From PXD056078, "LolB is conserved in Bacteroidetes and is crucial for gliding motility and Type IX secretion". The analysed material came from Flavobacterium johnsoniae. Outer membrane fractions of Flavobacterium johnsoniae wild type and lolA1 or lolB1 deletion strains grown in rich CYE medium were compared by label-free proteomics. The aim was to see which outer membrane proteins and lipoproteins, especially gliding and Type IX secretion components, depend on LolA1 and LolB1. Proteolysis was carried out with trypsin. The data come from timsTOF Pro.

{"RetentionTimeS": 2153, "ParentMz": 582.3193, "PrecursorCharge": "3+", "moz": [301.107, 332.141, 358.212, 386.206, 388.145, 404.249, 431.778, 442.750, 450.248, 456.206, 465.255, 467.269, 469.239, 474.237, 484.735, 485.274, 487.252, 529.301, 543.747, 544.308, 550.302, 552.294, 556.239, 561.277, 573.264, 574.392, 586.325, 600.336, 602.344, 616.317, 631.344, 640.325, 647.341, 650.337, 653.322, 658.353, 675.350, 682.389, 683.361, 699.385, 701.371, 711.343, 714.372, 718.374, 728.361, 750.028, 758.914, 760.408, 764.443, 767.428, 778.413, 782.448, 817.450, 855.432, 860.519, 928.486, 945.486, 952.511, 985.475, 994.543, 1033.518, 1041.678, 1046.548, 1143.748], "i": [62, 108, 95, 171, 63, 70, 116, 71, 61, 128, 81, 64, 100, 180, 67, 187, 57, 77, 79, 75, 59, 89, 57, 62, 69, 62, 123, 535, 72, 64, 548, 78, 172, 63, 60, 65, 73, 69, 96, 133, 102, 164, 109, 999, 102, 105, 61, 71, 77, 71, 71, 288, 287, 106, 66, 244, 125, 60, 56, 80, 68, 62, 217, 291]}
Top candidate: TLVTNAVTQVSGENLAK - 0.90
Molecular formula: C74H129N21O27
Precursor error: -0.3 ppm
Bonds covered: 7 of 16
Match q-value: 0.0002
Protein match: TonB-linked outer membrane protein, SusC/RagA family (SAMN05444388_10926, A0A1M5RVJ0)
Protein positions: 127-143
Organism: Flavobacterium johnsoniae
Ion assignments:
386.21 internal-VTNA
388.15 internal-SGEN
529.30 b5
600.34 b6
631.34 y6
682.39 b7-17
718.37 y7
782.45 b8-18
817.45 y8
928.49 y9-17
945.49 y9
1046.55 y10